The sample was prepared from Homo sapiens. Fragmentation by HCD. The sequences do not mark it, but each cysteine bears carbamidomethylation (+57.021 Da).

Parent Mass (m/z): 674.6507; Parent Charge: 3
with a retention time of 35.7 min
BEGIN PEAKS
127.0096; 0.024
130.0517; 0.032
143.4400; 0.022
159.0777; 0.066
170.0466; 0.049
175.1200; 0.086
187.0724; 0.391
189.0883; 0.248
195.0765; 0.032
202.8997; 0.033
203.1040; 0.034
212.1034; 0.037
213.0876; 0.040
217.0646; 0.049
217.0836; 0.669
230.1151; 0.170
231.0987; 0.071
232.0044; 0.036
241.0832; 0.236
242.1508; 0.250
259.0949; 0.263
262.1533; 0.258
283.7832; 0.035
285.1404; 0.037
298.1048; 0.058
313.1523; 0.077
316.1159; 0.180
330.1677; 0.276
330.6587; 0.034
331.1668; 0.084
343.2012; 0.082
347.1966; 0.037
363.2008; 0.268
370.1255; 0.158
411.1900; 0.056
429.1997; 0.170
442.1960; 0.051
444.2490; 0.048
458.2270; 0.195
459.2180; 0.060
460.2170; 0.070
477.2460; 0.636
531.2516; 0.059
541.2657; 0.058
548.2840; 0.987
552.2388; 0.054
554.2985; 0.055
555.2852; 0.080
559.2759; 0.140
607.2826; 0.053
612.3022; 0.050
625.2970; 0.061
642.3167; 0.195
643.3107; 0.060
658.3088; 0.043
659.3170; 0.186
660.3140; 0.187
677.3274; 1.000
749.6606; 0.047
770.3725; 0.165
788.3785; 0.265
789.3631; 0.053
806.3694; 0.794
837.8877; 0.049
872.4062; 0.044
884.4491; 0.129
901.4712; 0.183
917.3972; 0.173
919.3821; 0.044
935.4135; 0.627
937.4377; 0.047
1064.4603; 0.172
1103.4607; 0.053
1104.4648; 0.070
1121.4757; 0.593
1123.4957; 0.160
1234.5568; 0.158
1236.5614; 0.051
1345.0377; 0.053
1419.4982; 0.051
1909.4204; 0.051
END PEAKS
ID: SEIQTTQLGEEEEANTSR
Reliability: 99%
Calculated mass: 2020.9185 Da
Precursor error: +5.8 ppm
Matched intensity: 84%
Cleavages seen: 15 of 17
Source protein: Fc receptor-like protein 4 (FCRL4, Q96PJ5)
Protein's organism: Homo sapiens
Observed mass: 2020.930 Da
Residues the ladder does not order: S1-E2, T6-Q7
Fragment annotation:
159.0777,GE-CO internal
175.1200,y1
187.0724,GE internal
189.0883,a2
203.1040,TT internal
212.1034,QT-H2O internal
217.0836,b2
230.1151,QT internal
231.0987,EE-CO internal
241.0832,EE-H2O internal
242.1508,IQ internal
259.0949,EE internal
262.1533,y2
298.1048,GEE-H2O internal
316.1159,GEE internal
330.1677,b3
330.6587,y6-NH3^2+
343.2012,IQT internal
363.2008,y3
429.1997,LGEE internal
444.2490,IQTT internal
458.2270,b4
460.2170,y4-NH3
477.2460,y4
531.2516,y5-NH3
541.2657,b5-H2O
548.2840,y5
552.2388,y10-H2O^2+
559.2759,b5
642.3167,b6-H2O
659.3170,y6-H2O
677.3274,y6
770.3725,b7-H2O
788.3785,b7
806.3694,y7
837.8877,y15-H2O^2+
884.4491,b8-NH3
901.4712,b8
917.3972,y8-H2O
935.4135,y8
1064.4603,y9
1103.4607,y10-H2O
1104.4648,y10-NH3
1121.4757,y10
1234.5568,y11